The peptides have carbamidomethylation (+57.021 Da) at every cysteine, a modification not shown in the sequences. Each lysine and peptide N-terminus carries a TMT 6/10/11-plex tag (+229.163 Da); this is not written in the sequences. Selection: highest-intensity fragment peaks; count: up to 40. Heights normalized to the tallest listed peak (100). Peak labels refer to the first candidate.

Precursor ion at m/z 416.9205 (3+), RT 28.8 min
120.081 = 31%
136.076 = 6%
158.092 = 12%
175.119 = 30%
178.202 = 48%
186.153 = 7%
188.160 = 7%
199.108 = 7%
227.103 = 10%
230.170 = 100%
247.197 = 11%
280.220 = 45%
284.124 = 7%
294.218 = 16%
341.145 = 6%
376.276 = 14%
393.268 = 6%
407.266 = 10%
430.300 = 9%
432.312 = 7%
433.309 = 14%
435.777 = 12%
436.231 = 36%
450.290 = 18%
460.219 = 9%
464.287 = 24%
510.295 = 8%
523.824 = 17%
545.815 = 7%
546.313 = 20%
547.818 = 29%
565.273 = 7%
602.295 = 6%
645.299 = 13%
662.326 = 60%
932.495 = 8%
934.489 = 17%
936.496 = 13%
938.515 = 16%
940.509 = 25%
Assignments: tag ion = 230.170, y6 = 662.326, y4 = 436.231, immonium F = 120.081, y1 = 175.119, b5^2 = 464.287, b1^2 = 294.218, y6-NH3 = 645.299, y1-NH3 = 158.092, b4^2 = 435.777, b3^2 = 407.266, y5 = 565.273, internal PEG = 284.124, internal PEGG = 341.145
Peptide matches:
1. KPEGGFR - very high
Matched intensity: 49%
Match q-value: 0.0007

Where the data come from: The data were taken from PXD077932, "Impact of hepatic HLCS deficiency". The material is from Mus musculus. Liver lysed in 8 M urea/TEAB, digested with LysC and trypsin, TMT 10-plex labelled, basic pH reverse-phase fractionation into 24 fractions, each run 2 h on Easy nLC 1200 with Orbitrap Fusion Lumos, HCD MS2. Sample conditions: run type: fraction series; material: liver; genotype: Hlcs floxed; time: 24 h fasted; tmt mix: eGFP-injected control and iCre-injected Hlcs liver knockout; fraction: 6. The digest was prepared with trypsin. The spectra come from Orbitrap Fusion Lumos, and fragmentation was by HCD.